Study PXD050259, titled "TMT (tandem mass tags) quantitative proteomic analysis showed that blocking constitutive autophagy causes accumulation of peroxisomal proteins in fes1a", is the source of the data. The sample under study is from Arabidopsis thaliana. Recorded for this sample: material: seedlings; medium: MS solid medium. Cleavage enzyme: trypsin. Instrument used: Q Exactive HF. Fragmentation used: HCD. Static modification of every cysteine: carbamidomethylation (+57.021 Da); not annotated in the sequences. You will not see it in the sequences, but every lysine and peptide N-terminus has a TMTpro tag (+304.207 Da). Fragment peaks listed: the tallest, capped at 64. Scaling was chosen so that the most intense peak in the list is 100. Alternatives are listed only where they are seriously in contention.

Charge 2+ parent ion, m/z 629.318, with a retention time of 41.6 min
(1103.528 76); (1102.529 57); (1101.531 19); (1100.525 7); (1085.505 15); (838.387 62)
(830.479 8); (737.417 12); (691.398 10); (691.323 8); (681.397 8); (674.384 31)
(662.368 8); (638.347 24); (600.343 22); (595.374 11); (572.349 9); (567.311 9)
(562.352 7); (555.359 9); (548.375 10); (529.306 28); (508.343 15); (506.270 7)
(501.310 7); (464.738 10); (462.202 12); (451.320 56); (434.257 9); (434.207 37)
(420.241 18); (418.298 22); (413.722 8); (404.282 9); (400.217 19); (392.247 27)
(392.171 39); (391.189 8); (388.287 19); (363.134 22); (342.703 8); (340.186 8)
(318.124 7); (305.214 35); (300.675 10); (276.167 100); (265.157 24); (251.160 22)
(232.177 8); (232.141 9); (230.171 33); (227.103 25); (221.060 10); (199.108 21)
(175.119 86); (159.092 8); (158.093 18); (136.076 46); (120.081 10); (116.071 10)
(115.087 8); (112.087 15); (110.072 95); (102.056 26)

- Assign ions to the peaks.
  175.12 (y1 +R); 392.17 (y3 +GC); 691.32 (y6 +AVE); 838.39 (y7 +F); 420.24 (b1 +D); 567.31 (b2 +F); 638.35 (b3 +A); 737.42 (b4 +V); 158.09 (y1-NH3); 318.12 (y2-NH3); 392.25 (a1); 102.06 (Imm-E); 112.09 (Imm-R-NH3); 120.08 (Imm-F); 305.21 (tag ion)

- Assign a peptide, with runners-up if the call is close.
  DFAVEGCR 90%

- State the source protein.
  Probable xyloglucan endotransglucosylase/hydrolase protein 8 (XTH8, Q8L9A9), residues 233 to 240.

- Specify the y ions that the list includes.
  y1, y3, y6 and y7.

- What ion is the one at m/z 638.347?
  Ion: b3. m/z: 638.347. Corresponds to the first 3 residues (DFA), charge 1+.

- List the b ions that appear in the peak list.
  b1, b2, b3 and b4.